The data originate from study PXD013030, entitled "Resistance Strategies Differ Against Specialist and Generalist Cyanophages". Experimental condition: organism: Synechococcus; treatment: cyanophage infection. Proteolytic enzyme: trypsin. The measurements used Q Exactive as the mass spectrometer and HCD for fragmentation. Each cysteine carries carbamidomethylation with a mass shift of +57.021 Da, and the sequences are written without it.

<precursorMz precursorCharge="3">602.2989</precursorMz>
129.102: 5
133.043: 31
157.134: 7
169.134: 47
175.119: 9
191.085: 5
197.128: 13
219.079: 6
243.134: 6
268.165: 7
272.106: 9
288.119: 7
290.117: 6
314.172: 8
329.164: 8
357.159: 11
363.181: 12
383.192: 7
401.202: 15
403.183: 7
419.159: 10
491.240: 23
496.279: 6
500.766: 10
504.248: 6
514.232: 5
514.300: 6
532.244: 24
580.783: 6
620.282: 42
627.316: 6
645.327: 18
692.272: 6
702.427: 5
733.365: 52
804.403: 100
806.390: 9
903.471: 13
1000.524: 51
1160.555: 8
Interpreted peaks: 175.119 -> y1 | 363.181 -> y3 | 491.240 -> y4 | 620.282 -> y5 | 733.365 -> y6 | 804.403 -> y7 | 903.471 -> y8 | 1000.524 -> y9 | 500.766 -> y9 2+ | 1160.555 -> y10 | 580.783 -> y10 2+ | 219.079 -> b2 | 290.117 -> b3 | 419.159 -> b4 | 532.244 -> b5 | 645.327 -> b6 | 272.106 -> b3-H2O | 514.232 -> b5-H2O | 627.316 -> b6-H2O | 191.085 -> a2 | 504.248 -> a5 | 169.134 -> int(PV-CO) | 197.128 -> int(PV) | 243.134 -> int(EL) | 268.165 -> int(PVA) | 288.119 -> int(SAE) | 314.172 -> int(AEL) | 357.159 -> int(CPV) | 401.202 -> int(SAEL) | 133.043 -> imm. C(cam)
Candidate peptides: {"MSAELICPVAIEQGMR": 0.95}
Mods: only the fixed ones; Molecular formula: C75H129N21O24S3; Mass error: +3.7 ppm; Share of listed intensity explained: 89%; Bond coverage: 13 of 15